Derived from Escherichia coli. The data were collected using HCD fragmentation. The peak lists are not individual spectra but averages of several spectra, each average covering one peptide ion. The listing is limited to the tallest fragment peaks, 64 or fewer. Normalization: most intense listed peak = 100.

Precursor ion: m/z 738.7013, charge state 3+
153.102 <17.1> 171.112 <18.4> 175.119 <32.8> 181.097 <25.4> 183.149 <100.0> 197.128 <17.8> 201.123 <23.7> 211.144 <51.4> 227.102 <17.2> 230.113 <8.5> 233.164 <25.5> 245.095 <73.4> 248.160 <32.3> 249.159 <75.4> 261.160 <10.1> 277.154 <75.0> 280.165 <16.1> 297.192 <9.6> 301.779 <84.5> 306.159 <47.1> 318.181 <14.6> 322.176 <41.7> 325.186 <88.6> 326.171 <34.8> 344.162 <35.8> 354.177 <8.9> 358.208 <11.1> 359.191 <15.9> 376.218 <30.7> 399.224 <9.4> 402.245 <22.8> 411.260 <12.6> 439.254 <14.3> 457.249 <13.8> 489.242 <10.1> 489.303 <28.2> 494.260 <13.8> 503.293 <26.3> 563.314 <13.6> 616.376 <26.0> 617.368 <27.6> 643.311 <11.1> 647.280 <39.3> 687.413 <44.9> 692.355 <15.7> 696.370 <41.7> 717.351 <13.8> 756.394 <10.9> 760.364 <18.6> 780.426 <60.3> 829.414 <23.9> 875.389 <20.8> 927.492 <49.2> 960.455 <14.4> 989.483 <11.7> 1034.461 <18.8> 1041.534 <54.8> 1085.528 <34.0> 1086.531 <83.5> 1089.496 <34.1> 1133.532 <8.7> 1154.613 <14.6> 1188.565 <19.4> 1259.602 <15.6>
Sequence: PM(ox)VLADIAQAVEMHESTISR
Assignment confidence: secure
Other contenders: none
Mods: oxidation on M2 | Calculated monoisotopic mass: 2213.0820 Da | Matched intensity: 20% | Bonds covered: 13 of 19 | Protein's organism: Escherichia coli | Order not fixed by the main ion series: P1-M2, A5-D6, A8-Q9, S16-S19
Peak labels: 175.119 [y1]; 563.314 [y5]; 692.355 [y6]; 829.414 [y7]; 960.455 [y8]; 1089.496 [y9]; 1188.565 [y10]; 1259.602 [y11]; 245.095 [b2]; 344.162 [b3]; 457.249 [b4]; 643.311 [b6]; 756.394 [b7]; 358.208 [y3-NH3]; 181.097 [b2-CH4SO]; 280.165 [b3-CH4SO]; 399.224 [int. VLAD]